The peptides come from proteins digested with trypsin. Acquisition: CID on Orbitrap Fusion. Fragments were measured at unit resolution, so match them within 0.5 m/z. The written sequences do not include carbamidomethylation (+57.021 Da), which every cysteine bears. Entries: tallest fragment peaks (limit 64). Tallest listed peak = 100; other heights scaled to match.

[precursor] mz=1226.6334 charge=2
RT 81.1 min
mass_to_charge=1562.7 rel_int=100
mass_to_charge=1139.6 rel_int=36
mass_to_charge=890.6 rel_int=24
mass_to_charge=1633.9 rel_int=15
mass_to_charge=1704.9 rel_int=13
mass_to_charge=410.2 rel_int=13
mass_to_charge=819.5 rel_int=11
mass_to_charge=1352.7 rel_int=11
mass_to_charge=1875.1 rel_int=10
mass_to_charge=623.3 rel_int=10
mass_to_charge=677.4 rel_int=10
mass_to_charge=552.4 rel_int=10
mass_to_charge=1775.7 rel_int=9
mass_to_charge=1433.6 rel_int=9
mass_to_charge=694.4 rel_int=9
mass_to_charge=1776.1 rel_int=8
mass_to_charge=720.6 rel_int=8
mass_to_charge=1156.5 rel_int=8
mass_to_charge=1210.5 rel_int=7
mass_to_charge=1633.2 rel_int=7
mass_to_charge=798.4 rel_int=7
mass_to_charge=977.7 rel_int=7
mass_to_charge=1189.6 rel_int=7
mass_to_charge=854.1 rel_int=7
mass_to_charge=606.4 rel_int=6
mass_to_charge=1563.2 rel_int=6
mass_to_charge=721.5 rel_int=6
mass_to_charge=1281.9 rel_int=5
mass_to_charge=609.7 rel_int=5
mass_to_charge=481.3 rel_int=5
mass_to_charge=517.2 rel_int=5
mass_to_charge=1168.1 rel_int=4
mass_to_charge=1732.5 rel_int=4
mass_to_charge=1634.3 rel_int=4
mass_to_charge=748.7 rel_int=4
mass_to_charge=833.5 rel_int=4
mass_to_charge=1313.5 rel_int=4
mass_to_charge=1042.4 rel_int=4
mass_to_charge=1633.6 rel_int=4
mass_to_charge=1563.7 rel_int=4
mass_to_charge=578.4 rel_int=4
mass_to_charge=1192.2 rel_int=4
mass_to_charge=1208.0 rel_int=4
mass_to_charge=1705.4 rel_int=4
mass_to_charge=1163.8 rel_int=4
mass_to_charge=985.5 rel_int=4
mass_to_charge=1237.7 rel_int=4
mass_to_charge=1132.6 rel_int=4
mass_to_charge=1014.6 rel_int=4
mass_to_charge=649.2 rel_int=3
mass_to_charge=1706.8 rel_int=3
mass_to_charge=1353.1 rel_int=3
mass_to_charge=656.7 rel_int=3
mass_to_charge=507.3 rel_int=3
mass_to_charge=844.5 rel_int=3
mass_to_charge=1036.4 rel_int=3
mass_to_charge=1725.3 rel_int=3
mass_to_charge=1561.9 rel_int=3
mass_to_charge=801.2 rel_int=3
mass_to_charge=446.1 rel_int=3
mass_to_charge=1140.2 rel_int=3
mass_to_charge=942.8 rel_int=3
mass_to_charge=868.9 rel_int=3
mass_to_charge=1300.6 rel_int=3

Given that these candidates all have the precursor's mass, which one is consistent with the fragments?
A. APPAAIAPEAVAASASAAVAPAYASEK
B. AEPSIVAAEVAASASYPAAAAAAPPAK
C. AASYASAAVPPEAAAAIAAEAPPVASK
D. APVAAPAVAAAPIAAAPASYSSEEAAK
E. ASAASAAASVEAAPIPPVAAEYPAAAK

D fits best.

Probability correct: 0.98
Fragment ions: [(1042.4, "y10"), (1139.6, "y11"), (1210.5, "y12"), (1352.7, "y14"), (1562.7, "y16"), (1633.9, "y17"), (1704.9, "y18"), (1875.1, "y20"), (410.2, "b5"), (507.3, "b6"), (578.4, "b7"), (677.4, "b8"), (819.5, "b10"), (890.6, "b11"), (720.6, "a9")]